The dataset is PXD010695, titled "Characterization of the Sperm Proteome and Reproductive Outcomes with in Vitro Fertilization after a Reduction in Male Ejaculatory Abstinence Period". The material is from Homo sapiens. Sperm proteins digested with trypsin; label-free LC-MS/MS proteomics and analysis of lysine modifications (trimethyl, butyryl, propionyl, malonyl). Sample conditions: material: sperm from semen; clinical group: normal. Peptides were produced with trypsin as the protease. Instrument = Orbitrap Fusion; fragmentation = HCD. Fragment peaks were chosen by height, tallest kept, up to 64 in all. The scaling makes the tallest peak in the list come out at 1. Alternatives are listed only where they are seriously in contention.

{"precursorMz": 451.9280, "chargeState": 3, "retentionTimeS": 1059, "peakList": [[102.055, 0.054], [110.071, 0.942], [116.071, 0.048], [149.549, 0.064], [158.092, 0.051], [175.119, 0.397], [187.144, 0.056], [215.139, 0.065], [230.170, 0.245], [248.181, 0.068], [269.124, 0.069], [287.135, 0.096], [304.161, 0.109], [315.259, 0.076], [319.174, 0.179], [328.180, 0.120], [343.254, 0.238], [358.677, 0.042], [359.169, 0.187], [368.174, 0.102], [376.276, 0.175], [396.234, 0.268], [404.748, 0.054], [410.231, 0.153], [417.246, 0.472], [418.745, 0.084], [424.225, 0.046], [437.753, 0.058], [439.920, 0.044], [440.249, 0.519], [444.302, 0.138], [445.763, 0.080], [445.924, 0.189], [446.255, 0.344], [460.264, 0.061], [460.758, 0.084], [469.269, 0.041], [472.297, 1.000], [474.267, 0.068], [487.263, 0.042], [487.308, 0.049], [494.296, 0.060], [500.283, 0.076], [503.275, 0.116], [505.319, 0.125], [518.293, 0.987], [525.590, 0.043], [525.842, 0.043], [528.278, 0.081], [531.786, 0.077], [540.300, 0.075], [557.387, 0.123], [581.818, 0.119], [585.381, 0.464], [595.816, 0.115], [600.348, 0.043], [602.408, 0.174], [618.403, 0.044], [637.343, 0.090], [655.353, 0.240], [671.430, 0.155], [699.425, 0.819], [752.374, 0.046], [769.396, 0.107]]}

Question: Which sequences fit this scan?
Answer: (+229.16)-LEINHTIER
Estimated probability: 99%
Other possibilities: none close

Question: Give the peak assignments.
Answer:
- 102.055: Imm-E
- 110.071: Imm-H
- 158.092: y1-NH3
- 175.119: y1
- 187.144: TI-CO internal
- 215.139: TI internal
- 230.170: whole tag
- 287.135: y2-NH3
- 304.161: y2
- 315.259: a1
- 319.174: y5-H2O 2+
- 328.180: y5 2+
- 343.254: b1
- 410.231: b5-NH3 2+
- 417.246: y3
- 418.745: b5 2+
- 444.302: a2
- 445.924: p-H2O 3+
- 446.255: p-NH3 3+
- 460.264: b6-H2O 2+
- 460.758: b6-NH3 2+
- 469.269: b6 2+
- 472.297: b2
- 500.283: y4-H2O
- 518.293: y4
- 557.387: a3
- 581.818: b8-NH3 2+
- 585.381: b3
- 637.343: y5-H2O
- 655.353: y5
- 671.430: a4
- 699.425: b4
- 752.374: y6-NH3
- 769.396: y6

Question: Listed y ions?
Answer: y1, y2, y3, y4, y5 and y6.

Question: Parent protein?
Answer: Dynein axonemal heavy chain 8 (DNAH8, Q96JB1), residues 474 to 482.

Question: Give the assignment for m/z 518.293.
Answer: Identity of m/z 518.293: y4 - the last 4 residues (TIER), charge 1+.